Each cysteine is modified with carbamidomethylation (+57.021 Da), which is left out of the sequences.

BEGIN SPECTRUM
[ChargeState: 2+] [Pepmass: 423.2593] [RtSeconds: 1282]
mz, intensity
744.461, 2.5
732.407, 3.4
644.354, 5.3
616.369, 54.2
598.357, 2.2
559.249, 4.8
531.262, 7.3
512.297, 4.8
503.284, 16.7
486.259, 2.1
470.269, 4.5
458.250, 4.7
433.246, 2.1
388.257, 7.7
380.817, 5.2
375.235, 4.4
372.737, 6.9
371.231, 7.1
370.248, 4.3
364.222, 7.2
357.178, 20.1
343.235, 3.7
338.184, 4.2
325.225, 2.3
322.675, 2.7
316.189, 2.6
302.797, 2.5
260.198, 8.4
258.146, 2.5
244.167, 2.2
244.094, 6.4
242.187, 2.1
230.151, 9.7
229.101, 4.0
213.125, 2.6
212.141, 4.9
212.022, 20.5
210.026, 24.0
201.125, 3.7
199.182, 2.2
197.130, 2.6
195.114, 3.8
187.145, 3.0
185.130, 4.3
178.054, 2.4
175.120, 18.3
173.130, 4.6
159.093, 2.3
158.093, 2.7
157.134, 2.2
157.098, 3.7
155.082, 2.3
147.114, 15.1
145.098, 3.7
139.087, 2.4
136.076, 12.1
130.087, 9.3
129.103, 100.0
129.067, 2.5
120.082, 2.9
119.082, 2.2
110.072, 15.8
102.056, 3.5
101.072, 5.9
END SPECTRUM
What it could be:
#1 TKIDQLK [secure, 99%]
Chemical formula: C37H68N10O12 | Share of listed intensity explained: 57% | Backbone bonds with an ion: 6 of 6 | Precursor neutral mass: 844.504 Da | Residues the ladder does not order: none
Fragment annotation: 129.103: y1-H2O, 616.369: y5, 357.178: int. IDQ, 503.284: y4, 147.114: y1, 230.151: b2, 130.087: y1-NH3, 260.198: y2, 388.257: y3, 364.222: y6-NH3++, 371.231: y3-NH3, 372.737: y6++, 101.072: Q immonium, 212.141: b2-H2O, 370.248: y3-H2O, 343.235: b3, 213.125: b2-NH3, 744.461: y6, 325.225: b3-H2O, 598.357: y5-H2O, 242.187: y2-H2O, 486.259: y4-NH3

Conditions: The study's record names Mus musculus and Rattus norvegicus. Proteolytic enzyme: trypsin. Ions fragmented via HCD.